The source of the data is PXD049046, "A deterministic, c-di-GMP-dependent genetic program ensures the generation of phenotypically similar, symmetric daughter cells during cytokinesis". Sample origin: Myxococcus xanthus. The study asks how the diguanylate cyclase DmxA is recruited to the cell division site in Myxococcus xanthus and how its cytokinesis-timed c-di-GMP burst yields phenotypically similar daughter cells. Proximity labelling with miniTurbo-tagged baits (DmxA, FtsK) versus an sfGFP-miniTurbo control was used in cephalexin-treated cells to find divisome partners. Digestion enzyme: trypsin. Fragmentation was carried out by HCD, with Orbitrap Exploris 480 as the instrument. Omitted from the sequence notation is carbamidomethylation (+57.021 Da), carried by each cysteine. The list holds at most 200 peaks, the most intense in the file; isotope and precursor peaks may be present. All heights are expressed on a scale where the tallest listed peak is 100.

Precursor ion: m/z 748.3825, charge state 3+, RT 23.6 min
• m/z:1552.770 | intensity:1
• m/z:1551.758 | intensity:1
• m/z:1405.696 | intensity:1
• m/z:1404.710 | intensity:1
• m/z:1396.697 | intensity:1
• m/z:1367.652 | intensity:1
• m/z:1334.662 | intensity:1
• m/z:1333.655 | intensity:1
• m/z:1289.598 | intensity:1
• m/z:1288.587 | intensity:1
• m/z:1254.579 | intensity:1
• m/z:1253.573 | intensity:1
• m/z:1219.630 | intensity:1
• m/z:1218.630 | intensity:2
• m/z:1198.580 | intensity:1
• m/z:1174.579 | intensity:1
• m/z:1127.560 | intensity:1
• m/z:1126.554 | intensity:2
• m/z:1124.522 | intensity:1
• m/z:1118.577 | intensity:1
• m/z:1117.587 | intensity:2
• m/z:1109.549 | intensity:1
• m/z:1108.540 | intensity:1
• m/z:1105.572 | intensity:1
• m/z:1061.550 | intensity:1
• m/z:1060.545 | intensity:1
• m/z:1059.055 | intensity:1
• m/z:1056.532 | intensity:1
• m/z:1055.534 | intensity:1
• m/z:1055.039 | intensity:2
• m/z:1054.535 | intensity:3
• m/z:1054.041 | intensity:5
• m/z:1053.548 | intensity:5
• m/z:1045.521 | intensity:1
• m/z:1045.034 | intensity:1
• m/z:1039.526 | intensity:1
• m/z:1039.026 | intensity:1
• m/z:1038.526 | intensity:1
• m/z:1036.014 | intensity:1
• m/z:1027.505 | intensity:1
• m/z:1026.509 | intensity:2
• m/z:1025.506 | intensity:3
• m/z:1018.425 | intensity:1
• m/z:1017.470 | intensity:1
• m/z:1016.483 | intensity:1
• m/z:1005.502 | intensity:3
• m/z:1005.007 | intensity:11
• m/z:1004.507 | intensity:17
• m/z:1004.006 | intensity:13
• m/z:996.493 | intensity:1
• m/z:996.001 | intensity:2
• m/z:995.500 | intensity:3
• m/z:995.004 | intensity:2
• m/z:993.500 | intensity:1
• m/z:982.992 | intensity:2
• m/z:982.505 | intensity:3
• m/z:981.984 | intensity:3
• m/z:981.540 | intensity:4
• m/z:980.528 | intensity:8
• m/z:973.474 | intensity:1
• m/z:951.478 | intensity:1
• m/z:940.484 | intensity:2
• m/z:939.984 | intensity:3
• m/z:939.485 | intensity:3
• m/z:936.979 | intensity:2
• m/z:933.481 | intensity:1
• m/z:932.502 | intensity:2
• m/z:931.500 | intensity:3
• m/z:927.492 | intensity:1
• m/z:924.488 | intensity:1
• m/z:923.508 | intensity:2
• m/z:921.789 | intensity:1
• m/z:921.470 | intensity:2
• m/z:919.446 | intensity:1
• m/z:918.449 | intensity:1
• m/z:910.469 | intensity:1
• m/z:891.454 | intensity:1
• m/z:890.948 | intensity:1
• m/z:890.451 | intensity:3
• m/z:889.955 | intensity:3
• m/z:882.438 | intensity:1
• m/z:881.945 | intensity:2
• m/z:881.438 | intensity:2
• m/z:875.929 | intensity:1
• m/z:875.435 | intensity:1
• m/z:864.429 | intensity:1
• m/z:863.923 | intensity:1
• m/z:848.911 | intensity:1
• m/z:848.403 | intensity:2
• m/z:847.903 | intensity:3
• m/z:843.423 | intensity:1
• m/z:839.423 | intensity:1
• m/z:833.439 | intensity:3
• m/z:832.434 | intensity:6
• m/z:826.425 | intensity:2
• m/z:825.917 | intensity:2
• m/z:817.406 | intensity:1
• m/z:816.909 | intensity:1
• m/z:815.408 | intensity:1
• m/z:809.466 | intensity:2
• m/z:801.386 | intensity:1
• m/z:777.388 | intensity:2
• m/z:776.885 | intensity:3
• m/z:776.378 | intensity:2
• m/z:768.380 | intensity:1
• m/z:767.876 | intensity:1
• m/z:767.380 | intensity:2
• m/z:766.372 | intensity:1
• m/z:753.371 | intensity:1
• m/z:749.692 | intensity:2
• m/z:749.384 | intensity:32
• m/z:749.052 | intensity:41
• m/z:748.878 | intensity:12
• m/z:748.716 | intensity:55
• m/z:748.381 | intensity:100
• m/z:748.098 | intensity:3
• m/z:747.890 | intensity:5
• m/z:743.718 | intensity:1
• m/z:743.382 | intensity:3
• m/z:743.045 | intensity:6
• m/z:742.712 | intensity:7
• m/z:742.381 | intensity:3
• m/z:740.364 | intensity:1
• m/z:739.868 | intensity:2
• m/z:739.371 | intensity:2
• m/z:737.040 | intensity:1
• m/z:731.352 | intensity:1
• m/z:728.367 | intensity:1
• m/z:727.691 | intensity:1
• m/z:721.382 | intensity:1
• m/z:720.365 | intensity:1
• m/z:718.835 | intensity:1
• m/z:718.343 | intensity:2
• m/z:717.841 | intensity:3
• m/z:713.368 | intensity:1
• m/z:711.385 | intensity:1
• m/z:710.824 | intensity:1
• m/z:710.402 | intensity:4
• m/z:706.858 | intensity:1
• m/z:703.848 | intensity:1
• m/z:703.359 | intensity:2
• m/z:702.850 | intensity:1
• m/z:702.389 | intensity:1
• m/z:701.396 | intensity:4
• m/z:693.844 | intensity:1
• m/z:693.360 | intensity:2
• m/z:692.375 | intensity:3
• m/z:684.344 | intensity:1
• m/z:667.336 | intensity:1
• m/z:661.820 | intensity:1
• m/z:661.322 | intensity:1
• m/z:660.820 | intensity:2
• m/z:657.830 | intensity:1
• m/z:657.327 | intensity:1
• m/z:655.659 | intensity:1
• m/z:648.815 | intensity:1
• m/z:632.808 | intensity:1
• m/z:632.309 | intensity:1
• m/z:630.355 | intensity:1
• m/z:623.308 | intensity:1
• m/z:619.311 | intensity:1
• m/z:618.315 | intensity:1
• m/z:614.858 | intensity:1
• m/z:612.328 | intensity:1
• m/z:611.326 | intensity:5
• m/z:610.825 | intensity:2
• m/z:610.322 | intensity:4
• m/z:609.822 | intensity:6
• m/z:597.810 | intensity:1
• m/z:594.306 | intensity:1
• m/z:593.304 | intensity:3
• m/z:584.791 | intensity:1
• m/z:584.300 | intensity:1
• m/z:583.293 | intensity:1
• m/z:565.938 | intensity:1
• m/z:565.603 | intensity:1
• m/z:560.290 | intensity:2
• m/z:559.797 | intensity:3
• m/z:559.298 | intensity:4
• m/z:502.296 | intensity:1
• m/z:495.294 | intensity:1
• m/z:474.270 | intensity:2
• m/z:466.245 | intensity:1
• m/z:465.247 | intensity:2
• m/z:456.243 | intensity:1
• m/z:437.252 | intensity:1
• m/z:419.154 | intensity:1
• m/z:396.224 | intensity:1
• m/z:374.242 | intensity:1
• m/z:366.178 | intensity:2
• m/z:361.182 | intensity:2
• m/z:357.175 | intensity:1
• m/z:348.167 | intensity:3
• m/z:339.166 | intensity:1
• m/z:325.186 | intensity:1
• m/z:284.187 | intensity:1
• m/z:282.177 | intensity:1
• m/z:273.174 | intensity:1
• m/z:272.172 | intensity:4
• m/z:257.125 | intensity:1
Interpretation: HVEVQVFADTHGNVVHLGER [99%]
Precursor mass error: +0.6 ppm; Share of listed intensity explained: 77%; Bond coverage: 17 of 19; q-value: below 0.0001; Neutral mass: 2242.126 Da
Fragment matches: 339.166 is EVQ-H2O internal, 348.167 is b3-H2O, 357.175 is EVQ internal, 361.182 is y3, 366.178 is b3, 396.224 is y7-H2O++, 437.252 is a4, 456.243 is VEVQ internal, 465.247 is b4, 466.245 is b4 isotope, 474.270 is y4, 559.298 is y10++, 559.797 is y10++ isotope, 593.304 is b5, 594.306 is b5 isotope, 609.822 is y11++, 610.322 is y11++ isotope, 610.825 is y11++ 2nd isotope, 611.326 is y5, 612.328 is y5 isotope, 623.308 is b11-H2O++, 632.309 is b11++, 632.808 is b11++ isotope, 660.820 is b12++, 661.322 is b12++ isotope, 661.820 is b12++ 2nd isotope, 667.336 is y12++, 692.375 is b6, 693.360 is y6-NH3, 693.844 is y13-H2O++, 702.850 is y13++, 710.402 is y6, 717.841 is b13++, 718.343 is b13++ isotope, 742.381 is precursor-H2O+++, 742.712 is precursor-NH3+++, 743.045 is precursor-NH3+++ isotope, 743.382 is precursor-NH3+++ 2nd isotope, 743.718 is precursor-NH3+++ 3rd isotope, 748.381 is precursor+++, 748.716 is precursor+++ isotope, 749.052 is precursor+++ 2nd isotope, 749.384 is precursor+++ 3rd isotope, 767.380 is b14++, 767.876 is b14++ isotope, 768.380 is b14++ 2nd isotope, 776.378 is y14++, 776.885 is y14++ isotope, 777.388 is y14++ 2nd isotope, 809.466 is y7, 816.909 is b15++, 817.406 is y15-NH3++, 825.917 is y15++, 826.425 is y15++ isotope, 881.438 is y16-NH3++, 881.945 is y16-NH3++ isotope, 889.955 is y16++, 890.451 is y16++ isotope, 890.948 is y16++ 2nd isotope, 891.454 is y16++ 3rd isotope, 910.469 is b8, 923.508 is y8, 933.481 is b17-NH3++, 939.485 is y17++, 939.984 is y17++ isotope, 940.484 is y17++ 2nd isotope, 980.528 is y9, 981.540 is y9 isotope, 995.004 is y18-H2O++, 995.500 is y18-NH3++, 996.001 is y18-NH3++ isotope, 996.493 is y18-NH3++ 2nd isotope, 1004.006 is y18++, 1004.507 is y18++ isotope, 1005.007 is y18++ 2nd isotope, 1005.502 is y18++ 3rd isotope, 1025.506 is b9, 1026.509 is b9 isotope, 1027.505 is b9 2nd isotope, 1045.034 is y19-NH3++, 1053.548 is y19++, 1054.041 is y19++ isotope, 1054.535 is y19++ 2nd isotope, 1055.039 is y19++ 3rd isotope, 1108.540 is b10-H2O, 1109.549 is b10-H2O isotope, 1117.587 is y10, 1126.554 is b10, 1127.560 is b10 isotope, 1218.630 is y11, 1219.630 is y11 isotope, 1333.655 is y12, 1334.662 is y12 isotope, 1404.710 is y13, 1551.758 is y14, 1552.770 is y14 isotope